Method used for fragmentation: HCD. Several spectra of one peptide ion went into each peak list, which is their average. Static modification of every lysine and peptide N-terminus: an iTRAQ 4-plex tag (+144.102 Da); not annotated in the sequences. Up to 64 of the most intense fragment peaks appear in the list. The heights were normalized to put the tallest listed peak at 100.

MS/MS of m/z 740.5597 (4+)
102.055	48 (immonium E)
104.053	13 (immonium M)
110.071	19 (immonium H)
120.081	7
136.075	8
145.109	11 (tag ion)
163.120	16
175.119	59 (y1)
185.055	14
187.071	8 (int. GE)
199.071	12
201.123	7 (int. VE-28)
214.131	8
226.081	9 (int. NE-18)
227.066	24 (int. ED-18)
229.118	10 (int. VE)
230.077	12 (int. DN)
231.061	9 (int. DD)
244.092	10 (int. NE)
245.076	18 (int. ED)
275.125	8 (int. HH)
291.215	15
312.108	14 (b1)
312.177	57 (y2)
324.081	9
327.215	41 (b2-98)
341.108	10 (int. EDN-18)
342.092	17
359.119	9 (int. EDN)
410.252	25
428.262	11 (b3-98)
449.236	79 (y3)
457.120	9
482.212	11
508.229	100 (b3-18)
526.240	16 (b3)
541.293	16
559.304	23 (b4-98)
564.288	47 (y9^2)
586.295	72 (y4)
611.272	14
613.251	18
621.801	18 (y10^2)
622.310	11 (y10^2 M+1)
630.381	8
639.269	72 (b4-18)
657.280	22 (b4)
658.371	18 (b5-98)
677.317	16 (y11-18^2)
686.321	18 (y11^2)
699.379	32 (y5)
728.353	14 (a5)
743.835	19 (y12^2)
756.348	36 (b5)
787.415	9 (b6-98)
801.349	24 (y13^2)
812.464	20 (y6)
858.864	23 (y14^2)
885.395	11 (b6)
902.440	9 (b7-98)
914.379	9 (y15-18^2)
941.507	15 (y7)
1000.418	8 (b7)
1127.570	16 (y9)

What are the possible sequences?
S[+79.9663]LTMVEDNEDDDEDGEELLHHHR
Confidence: very high, 99%

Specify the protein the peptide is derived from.
Prelamin-A/C (Lmna, P48678), residues 546 to 568.

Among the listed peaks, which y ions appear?
y1, y2, y3, y4, y5, y6, y7, y9, y10, y11, y12, y13 and y14.